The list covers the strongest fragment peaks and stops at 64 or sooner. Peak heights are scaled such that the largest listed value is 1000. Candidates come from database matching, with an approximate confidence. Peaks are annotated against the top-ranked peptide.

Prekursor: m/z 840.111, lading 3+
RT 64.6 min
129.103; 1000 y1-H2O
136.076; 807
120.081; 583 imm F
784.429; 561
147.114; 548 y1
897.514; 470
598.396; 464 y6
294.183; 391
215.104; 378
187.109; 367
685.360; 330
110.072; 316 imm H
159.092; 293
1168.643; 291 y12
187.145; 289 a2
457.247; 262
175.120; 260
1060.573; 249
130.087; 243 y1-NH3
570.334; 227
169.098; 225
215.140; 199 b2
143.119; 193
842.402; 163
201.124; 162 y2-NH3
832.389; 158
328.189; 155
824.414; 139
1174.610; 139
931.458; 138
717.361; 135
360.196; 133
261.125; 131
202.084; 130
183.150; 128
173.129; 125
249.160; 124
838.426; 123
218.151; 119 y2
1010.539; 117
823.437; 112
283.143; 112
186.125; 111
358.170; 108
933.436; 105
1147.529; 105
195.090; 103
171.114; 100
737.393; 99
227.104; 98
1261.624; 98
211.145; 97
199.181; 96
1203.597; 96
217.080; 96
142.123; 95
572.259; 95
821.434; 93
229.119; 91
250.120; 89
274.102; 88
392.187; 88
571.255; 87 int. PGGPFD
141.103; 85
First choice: ITN[Deamidated]GLDLEDKLHPGGPFDPLGLAK (tentative)

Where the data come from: The proteins underwent trypsin digestion. Which fragmentation method? HCD.